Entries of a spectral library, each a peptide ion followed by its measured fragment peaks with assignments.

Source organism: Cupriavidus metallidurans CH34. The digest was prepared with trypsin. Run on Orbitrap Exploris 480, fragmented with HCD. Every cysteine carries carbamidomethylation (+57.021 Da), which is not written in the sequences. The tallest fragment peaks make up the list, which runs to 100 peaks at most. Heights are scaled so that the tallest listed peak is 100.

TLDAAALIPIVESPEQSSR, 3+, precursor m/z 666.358
157.133[11] AL-CO internal
158.092[6] y1-NH3
159.077[8] DA-CO internal
159.093[8]
169.098[10]
169.134[8]
171.113[24]
175.119[30] y1
183.149[68] IP-CO internal
185.129[16] AL internal
185.164[12] IV-CO internal
186.125[7]
187.071[6] DA internal
187.144[92] a2
197.129[9] b2-H2O
199.107[9]
201.123[13] LD-CO internal
211.144[56] IP internal
213.158[6] IV internal
214.119[11] AAA internal
215.139[32] b2
217.082[7] ES internal
219.081[7]
229.118[20] LD internal
244.092[7]
244.164[7]
251.149[6]
256.165[10] AAL internal
258.108[15] EQ internal
282.183[8]
294.184[5]
310.212[16] PIV internal
311.137[7]
326.174[6]
327.201[6] AAAL internal
329.144[29] DAAA internal
330.165[22] b3
349.184[8] y3
352.172[22] y6++
395.687[9] y7++
401.201[7] b4
412.180[7]
439.257[15] PIVE internal
442.228[20]
454.232[12] b5-H2O
472.244[11] b5
477.240[19] y4
525.268[33] b6-H2O
540.304[7]
543.277[38] b6
555.316[7]
606.284[15] y5
614.813[11] y11++
628.362[6] a7
638.346[28] b7-H2O
656.364[29] b7
687.325[6]
703.336[61] y6
769.444[14] b8
772.366[6] y7-H2O
790.370[75] y7
854.946[10]
855.446[22]
901.406[12] y8-H2O
911.958[8]
912.458[40]
912.957[100]
919.412[87] y8
1000.523[7]
1018.477[78] y9
1059.499[7]
1131.562[12] y10
1206.633[17]
1207.614[17]
1208.602[8]
1210.611[8] y11-H2O
1228.610[86] y11
1352.735[7]
Estimated confidence: firm, 99%

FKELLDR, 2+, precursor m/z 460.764
101.107[1] imm. K
102.055[1] imm. E
110.061[1]
110.071[32]
112.087[2] imm. R-NH3
115.086[2]
116.070[2]
120.081[32] imm. F
129.102[100]
130.086[2]
136.075[1]
138.066[1]
139.086[1]
143.082[1]
146.060[6]
147.113[3]
152.057[1]
158.060[7]
158.093[3] y1-NH3
166.061[2]
175.090[4]
175.119[28] y1
175.138[1]
181.133[2]
185.165[4]
191.117[4]
202.050[5]
215.138[1] EL-CO internal
219.076[4]
219.112[3]
220.107[1]
225.099[1]
227.103[1]
229.119[1] LD internal
231.149[2]
235.085[1]
237.134[3]
240.134[2]
243.132[2] EL internal
244.129[1]
257.140[5]
259.145[2] b2-NH3
260.195[1]
263.639[4]
272.130[1]
273.119[5] y2-NH3
276.170[6] b2
285.135[3]
286.140[4]
290.145[4] y2
307.157[3]
338.159[2]
350.217[2]
356.120[1]
369.219[1]
378.716[6] y6-NH3++
386.203[3] y3-NH3
387.232[9] y6++
389.215[5]
390.186[3]
390.523[2]
399.223[1]
403.231[7] y3
405.212[4] b3
407.199[1]
427.201[2]
442.719[2]
445.207[1]
516.316[18] y4
526.274[2]
601.297[1]
602.297[2]
613.308[4]
627.345[11] y5-H2O
643.288[1]
645.356[60] y5
655.347[2]
742.347[2]
773.451[8] y6
813.385[5]
884.427[5]
885.417[2]
Estimated confidence: firm, 99%

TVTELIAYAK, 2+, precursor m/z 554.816
120.081[13]
128.107[5]
129.102[14] y1-H2O
129.112[1]
130.086[5] y1-NH3
136.076[13] imm. Y
141.066[2]
141.102[2]
143.081[1]
143.118[3]
147.113[9] y1
155.082[1]
155.118[2]
157.133[4] IA-CO internal
158.092[1]
159.077[1]
159.092[3]
159.111[1]
169.061[2]
169.098[2]
169.134[2]
171.113[3]
173.097[1]
173.113[1]
173.128[100] a2
175.119[8]
182.081[1]
183.112[3] b2-H2O
183.150[3]
185.092[2]
185.129[4] IA internal
185.164[4]
186.088[1]
187.071[1]
197.129[1]
199.107[1]
199.181[2] LI-CO internal
200.139[1] y2-H2O
201.123[20] b2
203.102[5] TE-CO internal
207.114[2] AY-CO internal
211.144[2]
213.087[2] TE-H2O internal
213.160[1]
215.140[2] EL-CO internal
218.150[7] y2
219.150[2]
223.108[1]
226.118[1]
227.176[3] LI internal
228.135[1]
231.096[12] TE internal
235.108[2] AY internal
243.134[2] EL internal
244.165[2]
253.093[1]
258.146[1]
261.125[1]
272.166[1]
284.161[2] b3-H2O
298.213[2] LIA internal
302.173[2] b3
306.148[1]
326.174[1]
344.182[10] TEL internal
344.233[1]
348.193[2] IAY internal
381.214[12] y3
409.220[2]
413.204[1] b4-H2O
415.220[4]
419.227[2] IAYA internal
433.282[1]
442.233[2]
452.251[12] y4
456.253[2]
457.265[3] TELI internal
462.214[1]
510.295[3]
524.248[1]
527.327[3]
528.303[4]
536.239[1]
565.334[8] y5
575.308[1]
578.283[2]
631.315[1]
639.275[3]
646.339[1]
654.319[1]
678.418[8] y6
678.545[1]
687.398[1]
710.394[1]
789.448[1] y7-H2O
807.458[4] y7
825.353[2]
863.409[2]
908.508[20] y8
922.418[2]
Estimated confidence: firm, 99%

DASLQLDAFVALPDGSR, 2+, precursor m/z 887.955
152.057[7]
157.133[6] AL-CO internal
159.076[16] a2
159.092[15]
167.082[5]
169.062[6] b2-H2O
171.113[16] VA internal
173.129[15] SL-CO internal
175.119[32] y1
185.129[11] AL internal
187.071[32] b2
187.144[7]
197.128[6]
199.107[8]
199.181[6]
201.123[28] SL internal
205.141[5]
211.146[6]
213.087[10] PD internal
213.160[6]
214.155[7] LQ-CO internal
215.138[8]
218.152[13]
225.122[8]
226.119[7]
227.103[6]
227.175[8]
228.133[8]
229.118[16] LD internal
242.149[30] LQ internal
244.129[5]
246.108[10] a3
254.150[7]
256.092[55] b3-H2O
258.110[7]
262.140[18]
270.109[7] PDG internal
274.103[49] b3
283.283[6]
284.124[9]
289.104[9]
298.211[7]
299.172[9]
300.156[13] LDA internal
315.165[10]
319.172[92] y3
329.183[13] SLQ internal
332.196[8]
339.164[8]
340.151[11]
341.181[14]
342.203[19]
357.174[14] QLD internal
369.178[31] b4-H2O
387.188[19] b4
407.229[6]
411.184[10]
413.239[19]
430.197[10]
436.171[10]
488.237[20]
498.235[6]
512.216[18]
514.227[21] y5-NH3
515.245[10] b5
531.253[100] y5
575.266[12]
610.307[8]
640.311[6]
644.336[41] y6
674.352[8]
702.376[8]
703.376[8]
715.371[62] y7
743.349[8] b7
792.397[8]
795.036[6]
814.439[44] y8
859.392[8]
870.465[8]
961.501[42] y9
962.517[19]
1020.620[12]
1029.510[7]
1032.546[50] y10
1072.477[9]
1129.594[8]
1136.475[7]
1147.563[73] y11
1201.658[10]
1260.657[56] y12
1371.698[12] y13-NH3
1388.712[23] y13
Estimated confidence: firm, 99%